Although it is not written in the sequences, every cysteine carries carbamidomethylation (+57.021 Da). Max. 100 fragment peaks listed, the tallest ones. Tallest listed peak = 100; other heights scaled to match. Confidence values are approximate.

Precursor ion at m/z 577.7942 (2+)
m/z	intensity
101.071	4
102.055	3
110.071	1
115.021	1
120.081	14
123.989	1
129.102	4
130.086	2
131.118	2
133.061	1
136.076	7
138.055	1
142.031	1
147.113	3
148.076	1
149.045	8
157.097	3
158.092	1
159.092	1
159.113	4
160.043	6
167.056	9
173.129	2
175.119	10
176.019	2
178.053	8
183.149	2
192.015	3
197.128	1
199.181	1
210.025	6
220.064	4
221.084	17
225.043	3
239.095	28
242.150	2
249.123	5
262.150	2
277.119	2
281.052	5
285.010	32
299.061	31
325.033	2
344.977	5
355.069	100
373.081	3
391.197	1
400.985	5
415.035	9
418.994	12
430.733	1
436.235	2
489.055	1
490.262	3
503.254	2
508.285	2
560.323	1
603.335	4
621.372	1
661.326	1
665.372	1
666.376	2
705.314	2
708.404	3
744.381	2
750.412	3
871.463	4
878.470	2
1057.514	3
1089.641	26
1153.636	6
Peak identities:
* 175.119 = y1 +R
* 262.150 = y2 +S
* 391.197 = y3 +E
* 490.262 = y4 +V
* 750.412 = y6 +FL
* 878.470 = y7 +Q
* 277.119 = b2 +FE
* 158.092 = y1-17
* 430.733 = y7-18^2+
* 249.123 = a2
* 101.071 = immonium Q
* 102.055 = immonium E
* 120.081 = immonium F
Proposed sequence: FEQFLVESR
Confidence in the match: 90%
Lower-ranked matches: none found
Modified residues: none
Monoisotopic mass: 1153.5768 Da
Cleavages seen: 6 of 8
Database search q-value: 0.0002

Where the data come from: The protease used was trypsin. The measurements were made on Orbitrap Fusion. Multiply charged fragments may be listed at their singly charged m/z, since the data were charge-deconvoluted.